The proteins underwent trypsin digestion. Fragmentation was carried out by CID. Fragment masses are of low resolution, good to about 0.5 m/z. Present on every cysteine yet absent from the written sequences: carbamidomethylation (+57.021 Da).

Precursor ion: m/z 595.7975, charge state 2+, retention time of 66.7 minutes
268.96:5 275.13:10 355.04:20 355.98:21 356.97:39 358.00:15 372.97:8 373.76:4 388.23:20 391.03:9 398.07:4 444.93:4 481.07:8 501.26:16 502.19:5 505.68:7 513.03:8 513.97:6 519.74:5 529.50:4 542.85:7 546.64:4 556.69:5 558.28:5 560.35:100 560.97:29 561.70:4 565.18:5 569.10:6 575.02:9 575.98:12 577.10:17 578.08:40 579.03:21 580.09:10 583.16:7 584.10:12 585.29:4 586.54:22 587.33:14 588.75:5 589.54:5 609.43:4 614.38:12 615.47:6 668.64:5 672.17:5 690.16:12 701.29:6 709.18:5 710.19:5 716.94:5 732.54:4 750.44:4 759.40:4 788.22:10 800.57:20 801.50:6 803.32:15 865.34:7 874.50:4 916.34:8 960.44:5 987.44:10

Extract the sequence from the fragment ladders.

Precursor neutral mass is 1189.580 Da (m/z 595.7975, charge state 2+).

y series, C-terminal residue first, counted from water plus a proton (19.018):
y ion 275.13: +256.11 = maybe K/Q + K/Q
y ion 388.23: +113.10 = L/I
y ion 501.26: +113.03 = L/I
y ion 614.38: +113.12 = L/I
y ion 800.57: +186.19 = W
y ion 960.44: +159.87 = C(+57.02)
Difference between MH+ and the last y ion: 230.15 = a gap consistent with D + D, or E + T, or M + V

b ladder from the N-terminus, baseline proton = 1.007:
b ion 391.03: +390.02 = a gap that this step does not resolve
b ion 577.10: +186.07 = W
b ion 690.16: +113.06 = L/I
b ion 803.32: +113.16 = L/I
b ion 916.34: +113.02 = L/I
b ion 987.44: +71.10 = A
Whole peptide (MH+, less water) minus the last b ion: 185.14 = a gap consistent with A + N, or G + K/Q

The steps fix <230.15>CWLLLA<185.14>, where a mass stands for residues that they leave open. Any L could be I.

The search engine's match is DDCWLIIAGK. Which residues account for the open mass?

DD weighs 230.054, for the gap of 230.15.
GK weighs 185.116, for the gap of 185.14.
Total: 1189.580 Da calculated, 1189.580 Da from the precursor.

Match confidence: near certain, 99%
Identified fragments:
| m/z | ion |
|---|---|
| 275.13 | y3 |
| 388.23 | y4 |
| 501.26 | y5 |
| 614.38 | y6 |
| 800.57 | y7 |
| 960.44 | y8 |
| 391.03 | b3 |
| 577.10 | b4 |
| 690.16 | b5 |
| 803.32 | b6 |
| 916.34 | b7 |
| 987.44 | b8 |
| 372.97 | b3-H2O |
| 672.17 | b5-H2O |
| 502.19 | y5 isotope |
| 615.47 | y6 isotope |
| 801.50 | y7 isotope |